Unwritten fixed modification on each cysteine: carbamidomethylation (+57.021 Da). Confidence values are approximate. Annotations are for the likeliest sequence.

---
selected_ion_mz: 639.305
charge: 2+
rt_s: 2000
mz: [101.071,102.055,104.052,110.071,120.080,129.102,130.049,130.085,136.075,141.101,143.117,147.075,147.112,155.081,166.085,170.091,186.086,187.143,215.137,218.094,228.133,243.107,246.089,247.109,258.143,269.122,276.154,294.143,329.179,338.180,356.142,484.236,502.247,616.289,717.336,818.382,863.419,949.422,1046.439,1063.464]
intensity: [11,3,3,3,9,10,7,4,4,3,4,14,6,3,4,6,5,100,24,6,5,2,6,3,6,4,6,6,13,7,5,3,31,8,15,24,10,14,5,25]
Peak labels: 147.112 y1; 276.154 y2; 502.247 y4; 616.289 y5; 717.336 y6; 818.382 y7; 949.422 y8; 1063.464 y9; 215.137 b2; 329.179 b3; 129.102 y1-18; 130.085 y1-17; 258.143 y2-18; 484.236 y4-18; 1046.439 y9-17; 187.143 a2; 218.094 int(NM-28); 228.133 int(LN); 246.089 int(NM); 356.142 int(PEE); 102.055 imm(E); 104.052 imm(M)
Best candidate: TLNMTTNPEEK - 0.99
Mods: none
Molecular formula: C52H88N14O21S
Theoretical neutral mass: 1276.5969 Da
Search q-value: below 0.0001
Source protein: GMP synthase [glutamine-hydrolyzing] (GMPS, A0A671YCN0)
Organism: Sparus aurata

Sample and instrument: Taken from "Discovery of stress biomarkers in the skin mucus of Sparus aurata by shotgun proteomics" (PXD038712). Sample source (organism): Sparus aurata. Sample conditions: material: skin mucus; treatment: hypoxia. Protein digestion was performed with trypsin. Data acquired on Q Exactive.